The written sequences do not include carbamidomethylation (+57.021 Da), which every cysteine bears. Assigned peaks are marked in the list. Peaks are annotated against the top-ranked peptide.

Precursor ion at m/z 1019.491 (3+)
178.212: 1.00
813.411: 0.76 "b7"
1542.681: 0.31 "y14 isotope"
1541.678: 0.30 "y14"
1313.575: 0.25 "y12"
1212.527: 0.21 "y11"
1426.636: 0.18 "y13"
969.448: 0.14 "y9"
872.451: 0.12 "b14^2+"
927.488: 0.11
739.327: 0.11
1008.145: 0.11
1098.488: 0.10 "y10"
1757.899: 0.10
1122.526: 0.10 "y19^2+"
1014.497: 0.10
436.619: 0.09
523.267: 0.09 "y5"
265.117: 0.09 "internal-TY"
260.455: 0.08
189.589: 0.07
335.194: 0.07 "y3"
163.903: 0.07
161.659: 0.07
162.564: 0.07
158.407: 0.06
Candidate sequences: {"RPETISEPK[GG]TYVDLTNEETTDSTTSK": "90%"}
PTMs: a diglycine remnant of ubiquitin on K9
Share of listed intensity explained: 57%
Protein: Tyrosyl-DNA phosphodiesterase 2 (TDP2, O95551)
Location: 74-99
Taxon: Homo sapiens

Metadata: Taxon: Homo sapiens. The proteins underwent trypsin digestion. Spectra from Orbitrap Fusion Lumos, fragmentation method HCD.